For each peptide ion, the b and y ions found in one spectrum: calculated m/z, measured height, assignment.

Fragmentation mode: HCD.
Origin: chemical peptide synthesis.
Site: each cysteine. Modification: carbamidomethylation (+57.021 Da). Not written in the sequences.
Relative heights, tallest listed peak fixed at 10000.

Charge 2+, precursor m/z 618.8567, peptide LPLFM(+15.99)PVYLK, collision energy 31
147.113 (1353) "y1"; 211.144 (3652) "b2"; 260.197 (771) "y2"; 324.228 (651) "b3"; 423.260 (807) "y3"; 471.297 (265) "b4"
513.788 (272) "y8 2+"; 562.315 (10000) "y9 2+"; 618.332 (3225) "b5"; 766.417 (1046) "y6"; 814.453 (570) "b7"; 913.485 (2534) "y7"
977.516 (603) "b8"; 1026.569 (2228) "y8"; 1123.622 (937) "y9"

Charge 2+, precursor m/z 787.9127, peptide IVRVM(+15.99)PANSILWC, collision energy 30
179.048 (7852) "y1"; 213.160 (157) "b2"; 365.128 (10000) "y2"; 369.261 (493) "b3"; 392.231 (499) "b7 2+"; 449.252 (743) "b8 2+"
468.329 (211) "b4"; 478.212 (1212) "y3"; 492.768 (3284) "b9 2+"; 549.310 (794) "b10 2+"; 605.852 (411) "b11 2+"; 615.365 (2546) "b5"
698.892 (978) "b12 2+"; 783.455 (809) "b7"; 897.497 (773) "b8"; 960.461 (421) "y8"; 984.530 (2920) "b9"; 1097.614 (4702) "b10"
1210.698 (9297) "b11"; 1396.777 (762) "b12"

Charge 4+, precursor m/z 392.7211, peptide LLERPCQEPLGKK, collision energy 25
147.113 (1809) "y1"; 227.175 (1523) "b2"; 271.687 (3672) "y5 2+"; 275.208 (240) "y2"; 332.229 (2761) "y3"; 385.205 (258) "b6 2+"
400.237 (354) "y7 2+"; 404.889 (336) "y10 3+"; 445.313 (1566) "y4"; 447.903 (5200) "y11 3+"; 449.234 (844) "b7 2+"; 474.590 (169) "b12 3+"
480.253 (845) "y8 2+"; 485.598 (4846) "y12 3+"; 512.319 (148) "b4"; 513.755 (1388) "b8 2+"; 528.779 (893) "y9 2+"; 542.366 (10000) "y5"
606.830 (1218) "y10 2+"; 671.351 (1825) "y11 2+"; 671.409 (681) "y6"; 769.403 (164) "b6"; 897.461 (201) "b7"; 959.498 (143) "y8"
1026.504 (160) "b8"

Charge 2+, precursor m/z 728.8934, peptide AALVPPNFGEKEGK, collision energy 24
143.081 (122) "b2"; 147.113 (258) "y1"; 204.134 (268) "y2"; 256.166 (5708) "b3"; 333.177 (78) "y3"; 355.234 (2449) "b4"
452.287 (107) "b5"; 461.272 (71) "y4"; 503.254 (151) "y9 2+"; 551.780 (9604) "y10 2+"; 601.314 (864) "y11 2+"; 657.856 (232) "y12 2+"
908.447 (118) "y8"; 996.515 (134) "b10"; 1005.500 (578) "y9"; 1102.553 (10000) "y10"; 1201.621 (232) "y11"

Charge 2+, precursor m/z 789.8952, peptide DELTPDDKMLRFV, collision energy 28
118.086 (64) "y1"; 245.077 (4712) "b2"; 358.161 (4055) "b3"; 421.256 (531) "y3"; 454.755 (346) "y7 2+"; 459.209 (3245) "b4"
512.268 (260) "y8 2+"; 534.340 (463) "y4"; 560.795 (7515) "y9 2+"; 611.318 (3887) "y10 2+"; 657.822 (978) "b11 2+"; 665.380 (781) "y5"
667.860 (1517) "y11 2+"; 731.356 (510) "b12 2+"; 732.382 (1232) "y12 2+"; 793.475 (1307) "y6"; 908.502 (1283) "y7"; 1023.529 (582) "y8"
1120.582 (10000) "y9"; 1158.535 (147) "b10"; 1221.630 (1313) "y10"; 1334.714 (252) "y11"

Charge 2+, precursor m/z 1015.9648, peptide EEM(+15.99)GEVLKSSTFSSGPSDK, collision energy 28
147.113 (983) "y1"; 259.092 (562) "b2"; 262.140 (1428) "y2"; 406.128 (799) "b3"; 446.225 (2942) "y4"; 463.149 (692) "b4"
503.246 (3284) "y5"; 590.278 (3381) "y6"; 592.192 (1957) "b5"; 677.310 (3538) "y7"; 691.260 (2847) "b6"; 720.372 (1013) "y14 2+"
804.344 (1797) "b7"; 813.404 (625) "y16 2+"; 824.378 (1501) "y8"; 886.922 (3367) "y17 2+"; 925.426 (1638) "y9"; 932.439 (609) "b8"
942.912 (728) "b18 2+"; 951.443 (1433) "y18 2+"; 1012.458 (2791) "y10"; 1019.471 (1023) "b9"; 1099.490 (10000) "y11"; 1207.551 (565) "b11"
1227.585 (6318) "y12"; 1340.669 (5405) "y13"; 1354.620 (523) "b12"; 1439.738 (2815) "y14"; 1528.684 (483) "b14"; 1568.780 (541) "y15"
1625.802 (1061) "y16"; 1884.817 (464) "b18"

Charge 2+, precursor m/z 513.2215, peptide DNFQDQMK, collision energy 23
147.113 (2705) "y1"; 230.077 (8032) "b2"; 278.153 (1885) "y2"; 325.152 (92) "y5 2+"; 377.146 (2429) "b3"; 398.687 (4038) "y6 2+"
406.212 (1055) "y3"; 455.708 (732) "y7 2+"; 505.204 (1514) "b4"; 521.239 (6279) "y4"; 649.297 (6855) "y5"; 796.366 (10000) "y6"
879.330 (566) "b7"

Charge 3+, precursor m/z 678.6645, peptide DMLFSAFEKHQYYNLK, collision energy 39
147.113 (4768) "y1"; 247.075 (10000) "b2"; 260.197 (2957) "y2"; 360.159 (1621) "b3"; 374.240 (1898) "y3"; 483.246 (664) "y7 2+"
537.303 (1449) "y4"; 547.293 (455) "y8 2+"; 603.784 (201) "b10 2+"; 611.814 (320) "y9 2+"; 665.296 (241) "b6"; 685.349 (865) "y10 2+"
700.366 (1722) "y5"; 720.867 (586) "y11 2+"; 764.383 (1278) "y12 2+"; 828.425 (1411) "y6"; 837.917 (436) "y13 2+"; 965.484 (1771) "y7"
1093.579 (729) "y8"; 1222.621 (413) "y9"

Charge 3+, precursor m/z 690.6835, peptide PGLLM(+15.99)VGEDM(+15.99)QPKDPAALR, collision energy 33
155.081 (4932) "b2"; 175.119 (2393) "y1"; 268.166 (5752) "b3"; 381.250 (1365) "b4"; 434.256 (1320) "y8 2+"; 527.330 (10000) "y5"
571.803 (1344) "y10 2+"; 627.353 (1234) "b6"; 629.316 (756) "y11 2+"; 642.357 (2091) "y6"; 722.348 (3149) "y13 2+"; 770.452 (490) "y7"
771.883 (2095) "y14 2+"; 772.360 (2773) "b14 2+"; 845.400 (1858) "y15 2+"; 867.505 (3921) "y8"; 901.942 (744) "y16 2+"; 928.444 (1255) "b9"
986.995 (773) "y18 2+"

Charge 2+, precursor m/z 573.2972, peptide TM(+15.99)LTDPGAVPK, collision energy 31
147.113 (2280) "y1"; 244.166 (8452) "y2"; 249.090 (7817) "b2"; 343.234 (1177) "y3"; 362.174 (1736) "b3"; 414.271 (164) "y4"
463.222 (487) "b4"; 471.293 (167) "y5"; 568.345 (10000) "y6"; 578.249 (883) "b5"; 683.372 (1589) "y7"; 784.420 (3882) "y8"
803.360 (731) "b8"; 897.504 (6060) "y9"; 902.429 (782) "b9"

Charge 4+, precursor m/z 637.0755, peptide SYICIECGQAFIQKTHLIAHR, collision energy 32
175.119 (3064) "y1"; 251.103 (6177) "b2"; 312.178 (452) "y2"; 364.187 (1040) "b3"; 373.725 (398) "y6 2+"; 383.215 (1720) "y3"
424.248 (258) "y7 2+"; 488.296 (927) "y8 2+"; 496.299 (1791) "y4"; 524.217 (437) "b4"; 540.642 (293) "y14 3+"; 552.325 (905) "y9 2+"
593.986 (865) "y15 3+"; 608.867 (1448) "y10 2+"; 609.383 (2478) "y5"; 637.000 (2983) "y16 3+"; 674.695 (1141) "y17 3+"; 682.401 (3181) "y11 2+"
684.001 (538) "b17 3+"; 717.920 (3376) "y12 2+"; 728.038 (2117) "y18 3+"; 745.375 (625) "b19 3+"; 746.442 (1525) "y6"; 765.733 (10000) "y19 3+"
781.949 (483) "y13 2+"; 810.460 (3123) "y14 2+"; 847.490 (1182) "y7"; 849.903 (337) "b14 2+"; 890.475 (4233) "y15 2+"; 954.997 (5352) "y16 2+"
975.585 (1210) "y8"; 1011.539 (2340) "y17 2+"; 1025.498 (1593) "b17 2+"; 1091.554 (502) "y18 2+"; 1103.643 (1148) "y9"

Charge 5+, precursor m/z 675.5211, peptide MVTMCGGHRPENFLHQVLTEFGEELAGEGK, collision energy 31
147.113 (1644) "y1"; 204.134 (4009) "y2"; 231.116 (2299) "b2"; 287.663 (455) "y6 2+"; 332.164 (1465) "b3"; 333.177 (705) "y3"
390.198 (6582) "y4"; 461.235 (10000) "y5"; 515.723 (538) "b9 2+"; 574.320 (5073) "y6"; 632.620 (2820) "b16 3+"; 665.643 (2405) "b17 3+"
703.362 (4604) "y7"; 737.020 (514) "b19 3+"; 759.326 (263) "b13 2+"; 780.034 (1415) "b20 3+"; 815.868 (353) "b14 2+"; 829.057 (494) "b21 3+"
832.405 (1290) "y8"; 848.064 (1250) "b22 3+"; 884.397 (1646) "b15 2+"; 889.426 (1880) "y9"; 891.079 (639) "b23 3+"; 948.427 (1835) "b16 2+"
997.961 (1077) "b17 2+"; 1054.503 (2253) "b18 2+"; 1105.027 (432) "b19 2+"; 1169.548 (1138) "b20 2+"; 1271.593 (540) "b22 2+"; 1336.114 (629) "b23 2+"

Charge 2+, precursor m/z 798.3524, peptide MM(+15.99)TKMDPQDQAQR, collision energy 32
175.119 (309) "y1"; 279.083 (1232) "b2"; 380.131 (277) "b3"; 490.206 (252) "b8 2+"; 502.273 (1981) "y4"; 608.791 (1064) "y10 2+"
617.300 (336) "y5"; 639.266 (328) "b5"; 659.314 (1667) "y11 2+"; 732.832 (398) "y12 2+"; 754.293 (2314) "b6"; 842.411 (10000) "y7"
957.438 (2218) "y8"; 1088.479 (3132) "y9"; 1216.574 (372) "y10"; 1317.622 (504) "y11"

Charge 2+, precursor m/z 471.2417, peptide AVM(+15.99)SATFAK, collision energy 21
147.113 (515) "y1"; 171.113 (4575) "b2"; 218.150 (310) "y2"; 318.148 (2003) "b3"; 365.218 (297) "y3"; 386.189 (6147) "y7 2+"
405.180 (310) "b4"; 435.723 (2273) "y8 2+"; 466.266 (767) "y4"; 476.217 (182) "b5"; 537.303 (826) "y5"; 577.265 (90) "b6"
624.335 (4619) "y6"; 771.371 (10000) "y7"; 795.371 (154) "b8"